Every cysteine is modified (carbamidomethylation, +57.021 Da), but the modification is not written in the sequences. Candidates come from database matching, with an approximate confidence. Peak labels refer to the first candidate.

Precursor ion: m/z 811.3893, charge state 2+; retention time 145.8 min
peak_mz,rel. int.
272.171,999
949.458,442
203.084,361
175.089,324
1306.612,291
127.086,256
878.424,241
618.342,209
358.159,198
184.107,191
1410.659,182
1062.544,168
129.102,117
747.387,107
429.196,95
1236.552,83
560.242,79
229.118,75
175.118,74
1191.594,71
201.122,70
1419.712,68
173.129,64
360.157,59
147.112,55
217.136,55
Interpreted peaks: 129.10 (y1-H2O), 147.11 (y1), 175.09 (a2), 201.12 (int LD-CO), 203.08 (b2), 229.12 (int LD), 358.16 (int LDE), 360.16 (int MLD), 429.20 (int DELA), 618.34 (y5), 747.39 (y6), 878.42 (y7), 949.46 (y8), 1062.54 (y9), 1191.59 (y10), 1306.61 (y11)
Best candidate: AMLDELAMETLQEK
Reliability: 90%
Formula: C68H116N16O25S2; Monoisotopic mass: 1620.7739 Da; Precursor error: -6.1 ppm; Matched intensity: 58%; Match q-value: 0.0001; Order taken from the database: A1-M2, T10-E13

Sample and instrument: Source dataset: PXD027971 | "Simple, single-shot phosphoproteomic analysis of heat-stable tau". The study's record names Macaca mulatta and Rattus norvegicus. Sample details: material: dorsolateral prefrontal cortex; time: 7 years of age; age group: young; extract: heat-stable fraction, total lysate (unenriched). Enzyme: trypsin. For these measurements the instrument was Q Exactive.